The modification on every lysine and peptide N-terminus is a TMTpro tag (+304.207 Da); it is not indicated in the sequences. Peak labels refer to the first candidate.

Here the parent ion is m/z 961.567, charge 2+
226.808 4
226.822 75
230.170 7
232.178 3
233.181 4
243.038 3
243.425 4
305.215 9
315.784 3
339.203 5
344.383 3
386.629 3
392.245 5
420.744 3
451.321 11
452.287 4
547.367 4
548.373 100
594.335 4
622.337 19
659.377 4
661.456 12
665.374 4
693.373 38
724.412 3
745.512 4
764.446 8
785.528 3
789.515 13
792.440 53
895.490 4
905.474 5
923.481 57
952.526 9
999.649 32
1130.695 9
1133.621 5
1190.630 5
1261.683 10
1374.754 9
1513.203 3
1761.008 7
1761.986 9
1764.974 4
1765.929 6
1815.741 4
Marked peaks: 451.321 is y1 +K, 548.373 is y2 +P, 661.456 is y3 +L, 789.515 is y5 +GA, 999.649 is y7 +PI, 1130.695 is y8 +M, 392.245 is b1 +S, 622.337 is b3 +TE, 693.373 is b4 +A, 792.440 is b5 +V, 923.481 is b6 +M, 1133.621 is b8 +PI, 1190.630 is b9 +G, 1261.683 is b10 +A, 1374.754 is b11 +L, 905.474 is b6-H2O, 594.335 is a3, 665.374 is a4, 764.446 is a5, 895.490 is a6, 339.203 is int. PIGA, 452.287 is int. PIGAL, 305.215 is tag ion
Best candidate: STEAVMPIGALPK [0.99]
Mods: only the fixed ones | Calculated monoisotopic mass: 1921.1204 Da | Intensity explained: 71% | Bond coverage: 10 of 12 | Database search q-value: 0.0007 | Protein's organism: Bdellovibrio bacteriovorus | Cleavage: one end was not made by the enzyme

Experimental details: enzyme=trypsin. Data acquired on Orbitrap Fusion Lumos.